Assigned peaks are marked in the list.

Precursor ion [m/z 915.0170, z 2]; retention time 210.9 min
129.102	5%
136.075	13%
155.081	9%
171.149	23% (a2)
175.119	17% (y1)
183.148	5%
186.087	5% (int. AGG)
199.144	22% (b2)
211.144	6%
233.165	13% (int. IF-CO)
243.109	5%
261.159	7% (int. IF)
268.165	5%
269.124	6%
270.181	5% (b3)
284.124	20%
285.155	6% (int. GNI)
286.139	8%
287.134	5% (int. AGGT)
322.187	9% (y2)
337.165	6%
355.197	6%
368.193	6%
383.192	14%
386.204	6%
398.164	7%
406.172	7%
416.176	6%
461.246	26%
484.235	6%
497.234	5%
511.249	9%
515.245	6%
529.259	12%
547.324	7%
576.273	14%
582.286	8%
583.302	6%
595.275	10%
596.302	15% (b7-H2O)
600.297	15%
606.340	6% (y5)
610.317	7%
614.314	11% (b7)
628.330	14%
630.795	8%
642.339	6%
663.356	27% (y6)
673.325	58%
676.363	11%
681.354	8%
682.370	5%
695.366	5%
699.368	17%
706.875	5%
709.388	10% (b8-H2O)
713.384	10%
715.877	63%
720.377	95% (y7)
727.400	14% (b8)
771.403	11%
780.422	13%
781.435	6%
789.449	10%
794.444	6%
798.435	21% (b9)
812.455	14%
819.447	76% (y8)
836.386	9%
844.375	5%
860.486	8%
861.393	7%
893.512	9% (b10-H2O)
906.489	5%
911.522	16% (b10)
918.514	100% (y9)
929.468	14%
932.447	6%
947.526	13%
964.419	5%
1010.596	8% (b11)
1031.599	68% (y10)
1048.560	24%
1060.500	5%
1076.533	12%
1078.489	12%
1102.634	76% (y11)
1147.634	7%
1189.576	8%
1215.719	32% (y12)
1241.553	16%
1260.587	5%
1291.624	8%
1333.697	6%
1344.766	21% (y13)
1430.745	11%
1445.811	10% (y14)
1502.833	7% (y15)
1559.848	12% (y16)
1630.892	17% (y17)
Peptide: VVAGGTELAIVVGGGNIFR
Posterior probability: 99%
Modified residues: none
Calculated monoisotopic mass: 1828.0207 Da
Explained intensity: 51%
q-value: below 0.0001
Residues whose order the peaks leave open: G15-I17

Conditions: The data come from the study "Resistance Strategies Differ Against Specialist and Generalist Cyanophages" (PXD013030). Sample details: organism: Synechococcus; treatment: uninfected. The proteins underwent trypsin digestion. Fragmentation was carried out by HCD, with Q Exactive as the instrument.